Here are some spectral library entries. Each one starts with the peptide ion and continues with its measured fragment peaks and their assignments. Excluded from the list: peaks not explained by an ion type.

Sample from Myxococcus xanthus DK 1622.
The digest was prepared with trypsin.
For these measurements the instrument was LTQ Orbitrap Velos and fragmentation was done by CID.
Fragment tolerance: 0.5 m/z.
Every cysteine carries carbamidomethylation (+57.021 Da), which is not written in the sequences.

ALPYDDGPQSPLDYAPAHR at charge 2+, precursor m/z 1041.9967
480.2	249	y4
481.3	46	y4 isotope
511.4	85	y9-18(2+)
551.3	64	y5
552.3	30	y5 isotope
704.8	73	y13(2+)
714.3	448	y6
715.3	113	y6 isotope
762.5	81	y14(2+)
829.4	109	y7 or b8
950.3	999	y17(2+)
957.4	36	b9
997.5	52	y18-18(2+)
1126.7	115	y10
1127.6	78	y10 isotope
1351.7	81	y12
1408.7	275	y13
1409.7	162	y13 isotope
1523.8	57	y14
1532.8	37	b14
1586.7	34	b15-17
1603.7	70	b15
1638.9	39	y15
Estimated probability: 0.99

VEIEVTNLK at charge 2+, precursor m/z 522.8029
201.1	140	a2
229.1	416	b2
342.2	109	b3
374.2	53	y3
408.9	165	y7(2+)
471.3	137	b4
475.3	167	y4
476.2	31	y4 isotope
513.7	471	precursor-18(2+)
570.4	68	b5
574.5	216	y5
575.5	34	y5 isotope
671.4	42	b6
703.5	434	y6
704.5	103	y6 isotope
816.5	999	y7
817.5	296	y7 isotope
945.6	51	y8
Estimated probability: 0.99